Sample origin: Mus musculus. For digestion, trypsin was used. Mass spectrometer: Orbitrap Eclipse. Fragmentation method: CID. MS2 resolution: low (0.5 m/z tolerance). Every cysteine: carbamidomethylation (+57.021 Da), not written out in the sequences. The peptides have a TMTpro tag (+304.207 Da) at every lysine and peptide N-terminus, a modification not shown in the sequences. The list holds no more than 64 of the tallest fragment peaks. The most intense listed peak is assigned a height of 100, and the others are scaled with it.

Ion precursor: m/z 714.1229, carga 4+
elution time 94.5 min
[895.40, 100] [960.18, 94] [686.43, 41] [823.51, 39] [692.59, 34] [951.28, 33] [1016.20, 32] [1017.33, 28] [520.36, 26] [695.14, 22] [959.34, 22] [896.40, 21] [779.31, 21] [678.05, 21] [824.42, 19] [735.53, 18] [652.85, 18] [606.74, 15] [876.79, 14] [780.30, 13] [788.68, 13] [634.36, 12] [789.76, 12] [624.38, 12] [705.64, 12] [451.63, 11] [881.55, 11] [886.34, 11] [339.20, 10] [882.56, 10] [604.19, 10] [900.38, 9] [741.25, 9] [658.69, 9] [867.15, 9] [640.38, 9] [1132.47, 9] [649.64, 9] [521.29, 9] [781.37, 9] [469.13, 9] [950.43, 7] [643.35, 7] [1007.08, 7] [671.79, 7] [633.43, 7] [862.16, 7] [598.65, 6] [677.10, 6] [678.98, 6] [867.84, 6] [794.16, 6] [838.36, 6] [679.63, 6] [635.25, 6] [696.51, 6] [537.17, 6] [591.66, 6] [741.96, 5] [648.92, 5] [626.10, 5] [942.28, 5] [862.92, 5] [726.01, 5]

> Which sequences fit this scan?
TMSAQIEGGVHGLHSYTFLPFTR (prob. 0.99)

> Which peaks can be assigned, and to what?
y4 520.36, y4+i 521.29, b15^3 604.19, b3 624.38, y5 633.43, b16^3 658.69, y18^3 678.05, b18^3 741.25, y13^2 788.68, b5 823.51, b5+i 824.42, b14^2 862.16, y7 881.55, y16^2 895.40, y18-H2O^2 1007.08, y18^2 1016.20

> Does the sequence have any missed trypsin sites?
The peptide contains none.

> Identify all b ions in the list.
b3, b5, b14, b15, b16 and b18.